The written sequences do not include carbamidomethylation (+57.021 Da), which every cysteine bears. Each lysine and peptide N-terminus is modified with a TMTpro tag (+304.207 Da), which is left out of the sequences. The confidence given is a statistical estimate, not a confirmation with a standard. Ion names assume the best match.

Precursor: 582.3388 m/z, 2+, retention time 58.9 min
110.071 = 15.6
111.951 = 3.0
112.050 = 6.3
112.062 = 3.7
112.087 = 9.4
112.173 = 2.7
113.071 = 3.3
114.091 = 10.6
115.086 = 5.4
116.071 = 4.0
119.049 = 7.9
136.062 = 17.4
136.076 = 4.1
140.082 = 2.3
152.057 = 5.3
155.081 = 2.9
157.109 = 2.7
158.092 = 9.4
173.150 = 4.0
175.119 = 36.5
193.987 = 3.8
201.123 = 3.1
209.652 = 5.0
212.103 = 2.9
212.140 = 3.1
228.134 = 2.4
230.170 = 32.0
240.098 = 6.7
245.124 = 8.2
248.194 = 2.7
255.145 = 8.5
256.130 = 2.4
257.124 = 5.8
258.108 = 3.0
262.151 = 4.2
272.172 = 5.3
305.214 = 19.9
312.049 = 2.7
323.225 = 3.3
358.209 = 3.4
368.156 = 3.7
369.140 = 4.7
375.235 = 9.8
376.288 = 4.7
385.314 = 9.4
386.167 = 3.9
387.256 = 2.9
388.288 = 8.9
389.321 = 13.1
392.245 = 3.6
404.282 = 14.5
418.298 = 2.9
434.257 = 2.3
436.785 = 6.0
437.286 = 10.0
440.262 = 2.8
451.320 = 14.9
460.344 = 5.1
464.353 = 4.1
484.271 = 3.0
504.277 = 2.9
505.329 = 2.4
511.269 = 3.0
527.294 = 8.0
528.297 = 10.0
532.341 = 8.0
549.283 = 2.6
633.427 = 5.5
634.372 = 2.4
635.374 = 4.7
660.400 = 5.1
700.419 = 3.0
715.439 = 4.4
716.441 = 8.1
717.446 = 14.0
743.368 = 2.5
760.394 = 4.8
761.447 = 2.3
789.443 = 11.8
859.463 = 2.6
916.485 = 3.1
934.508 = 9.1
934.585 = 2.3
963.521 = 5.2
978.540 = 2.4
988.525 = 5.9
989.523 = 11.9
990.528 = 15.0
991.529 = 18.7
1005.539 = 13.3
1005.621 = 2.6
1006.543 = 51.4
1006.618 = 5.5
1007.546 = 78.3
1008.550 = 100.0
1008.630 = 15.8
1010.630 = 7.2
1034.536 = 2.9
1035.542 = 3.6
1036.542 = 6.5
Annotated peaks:
112.087 imm R-NH3
157.109 y1-H2O
158.092 y1-NH3
175.119 y1
245.124 y2-NH3
262.151 y2
305.214 whole tag
358.209 y3-NH3
375.235 y3
376.288 a1
404.282 b1
504.277 y4
532.341 b2
660.400 b3
743.368 y6-NH3
760.394 y6
761.447 a4
789.443 b4
Leading candidate: VQQELSR
Est. probability: 80%
Lower-ranked matches: none found

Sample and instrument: Sample: Homo sapiens. Digest: trypsin. The spectra come from Orbitrap Exploris 480, and fragmentation was by HCD.